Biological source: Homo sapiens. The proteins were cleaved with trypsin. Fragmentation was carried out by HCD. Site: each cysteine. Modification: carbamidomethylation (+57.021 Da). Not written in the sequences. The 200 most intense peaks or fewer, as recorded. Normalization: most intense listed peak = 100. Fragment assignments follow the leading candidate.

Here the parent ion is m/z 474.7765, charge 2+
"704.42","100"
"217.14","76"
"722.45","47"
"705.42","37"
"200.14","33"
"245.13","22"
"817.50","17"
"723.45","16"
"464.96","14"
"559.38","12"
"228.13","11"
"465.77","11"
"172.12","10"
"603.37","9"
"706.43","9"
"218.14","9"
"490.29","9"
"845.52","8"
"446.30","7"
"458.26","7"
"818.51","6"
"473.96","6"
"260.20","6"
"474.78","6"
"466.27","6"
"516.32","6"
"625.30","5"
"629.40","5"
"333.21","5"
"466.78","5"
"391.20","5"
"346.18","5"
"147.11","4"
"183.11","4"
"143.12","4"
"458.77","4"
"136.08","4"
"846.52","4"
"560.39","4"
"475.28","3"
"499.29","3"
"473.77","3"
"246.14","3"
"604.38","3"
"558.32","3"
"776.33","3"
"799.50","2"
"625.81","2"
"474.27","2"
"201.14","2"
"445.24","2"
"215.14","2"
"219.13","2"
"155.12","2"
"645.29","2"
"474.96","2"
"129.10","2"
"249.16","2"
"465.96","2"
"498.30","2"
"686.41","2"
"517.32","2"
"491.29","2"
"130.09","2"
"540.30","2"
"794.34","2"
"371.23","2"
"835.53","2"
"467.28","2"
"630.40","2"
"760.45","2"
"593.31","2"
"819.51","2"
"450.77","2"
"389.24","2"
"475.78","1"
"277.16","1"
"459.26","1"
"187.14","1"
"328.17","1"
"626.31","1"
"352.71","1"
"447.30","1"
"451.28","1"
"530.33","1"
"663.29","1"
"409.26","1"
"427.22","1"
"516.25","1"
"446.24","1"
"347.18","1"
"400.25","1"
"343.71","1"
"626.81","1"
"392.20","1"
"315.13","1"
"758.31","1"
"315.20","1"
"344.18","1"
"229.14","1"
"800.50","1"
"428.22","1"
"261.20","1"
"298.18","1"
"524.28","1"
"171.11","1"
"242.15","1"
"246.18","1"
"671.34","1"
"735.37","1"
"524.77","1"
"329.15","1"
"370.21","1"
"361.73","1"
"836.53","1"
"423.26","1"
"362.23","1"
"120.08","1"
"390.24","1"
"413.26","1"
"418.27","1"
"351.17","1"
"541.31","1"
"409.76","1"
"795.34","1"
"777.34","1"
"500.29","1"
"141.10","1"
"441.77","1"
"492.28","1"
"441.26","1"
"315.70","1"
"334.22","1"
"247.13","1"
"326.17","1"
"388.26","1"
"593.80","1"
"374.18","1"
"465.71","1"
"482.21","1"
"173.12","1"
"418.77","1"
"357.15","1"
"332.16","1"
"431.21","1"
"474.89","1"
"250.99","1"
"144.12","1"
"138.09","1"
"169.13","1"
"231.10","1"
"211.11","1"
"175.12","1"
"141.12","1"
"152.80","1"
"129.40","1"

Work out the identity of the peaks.
147.11 y1 +K, 260.20 y2 +L, 389.24 y3 +E, 490.29 y4 +T, 603.37 y5 +L, 704.42 y6 +T, 352.71 y6++, 817.50 y7 +I, 409.26 y7++, 245.13 b2 +MI, 346.18 b3 +T, 129.10 y1-H2O, 130.09 y1-NH3, 371.23 y3-H2O, 686.41 y6-H2O, 343.71 y6-H2O++, 799.50 y7-H2O, 400.25 y7-H2O++, 328.17 b3-H2O, 441.26 b4-H2O, 671.34 b6-H2O, 217.14 a2, 465.77 p-H2O++, 474.78 p++, 187.14 internal IT-CO, 215.14 internal IT, 231.10 internal TE, 326.17 internal LTE-H2O, 344.18 internal LTE, 218.14 a2 13C, 246.14 b2 13C, 261.20 y2 13C, 347.18 b3 13C, 409.76 y7++ 13C, 466.27 p-H2O++ 13C, 466.78 p-H2O++ 13C2, 467.28 p-H2O++ 13C3, 475.28 p++ 13C, 491.29 y4 13C, 604.38 y5 13C, 705.42 y6 13C, 706.43 y6 13C2, 800.50 y7-H2O 13C, 818.51 y7 13C, 819.51 y7 13C2

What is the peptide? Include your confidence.
MITLTELK [secure]

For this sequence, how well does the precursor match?
Using the theoretical m/z of 474.7754, one obtains an error of +2.4 ppm.

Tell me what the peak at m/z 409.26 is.
m/z 409.26 is due to y7++, that is, the last 7 residues (ITLTELK), charge 2+.

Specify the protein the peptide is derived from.
Volume-regulated anion channel subunit LRRC8B (LRRC8B, Q6P9F7), residues 1 to 8.

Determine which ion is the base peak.
m/z 704.42 is identified as y6, representing the last 6 residues (TLTELK), charge 1+.